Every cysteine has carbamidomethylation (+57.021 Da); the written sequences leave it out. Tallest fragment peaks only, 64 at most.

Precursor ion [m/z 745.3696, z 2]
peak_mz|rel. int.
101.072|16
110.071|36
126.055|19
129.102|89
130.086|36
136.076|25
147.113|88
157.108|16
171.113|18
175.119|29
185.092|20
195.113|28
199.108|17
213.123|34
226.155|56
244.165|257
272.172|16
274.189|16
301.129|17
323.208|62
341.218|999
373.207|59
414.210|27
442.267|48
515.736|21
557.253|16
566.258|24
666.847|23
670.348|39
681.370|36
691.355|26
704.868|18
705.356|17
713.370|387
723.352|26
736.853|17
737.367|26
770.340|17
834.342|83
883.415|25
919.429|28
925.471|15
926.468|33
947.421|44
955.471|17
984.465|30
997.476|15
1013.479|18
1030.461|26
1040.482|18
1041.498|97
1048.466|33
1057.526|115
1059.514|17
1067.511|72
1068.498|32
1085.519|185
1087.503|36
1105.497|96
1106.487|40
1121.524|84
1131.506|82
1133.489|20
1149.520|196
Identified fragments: imm. Q at 101.072; y1-H2O+ at 129.102; y1-NH3+ at 130.086; y1+ at 147.113; internal GI at 171.113; internal PP at 195.113; internal TP at 199.108; y2-H2O+ at 226.155; y2+ at 244.165; y3-H2O+ at 323.208; y3+ at 341.218; internal GITT at 373.207; b3+ at 414.210; y4+ at 442.267; b9-H2O++ at 515.736; b10-H2O++ at 566.258; precursor-CH4SO++ at 713.370; precursor-NH3++ at 736.853; b7-CH4SO+ at 770.340; b7+ at 834.342; a8+ at 919.429; b8+ at 947.421; b9-H2O+ at 1030.461; b9+ at 1048.466; y10-NH3+ at 1059.514; b10-CH4SO+ at 1085.519; a10+ at 1121.524; b10-H2O+ at 1131.506; b10+ at 1149.520
Candidate: RQEM[Oxidation]ESGITTPPK
Certainty: 0.99
PTMs: oxidation on M4 | Formula: C61H104N18O23S | Theoretical neutral mass: 1488.7242 Da | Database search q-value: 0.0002 | Protein: Neurofibromin (NF1, P21359) | Residues: 2556-2568 | Species: Homo sapiens | Measured neutral mass: 1488.725 Da

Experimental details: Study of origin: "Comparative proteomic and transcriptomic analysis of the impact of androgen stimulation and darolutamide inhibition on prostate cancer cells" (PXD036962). Species sampled: Homo sapiens. Conditions of this sample: strain: VCaP; material: prostate cancer cell line. Cleavage enzyme: trypsin. The mass spectrometer used was Q Exactive Plus, with HCD as the fragmentation method.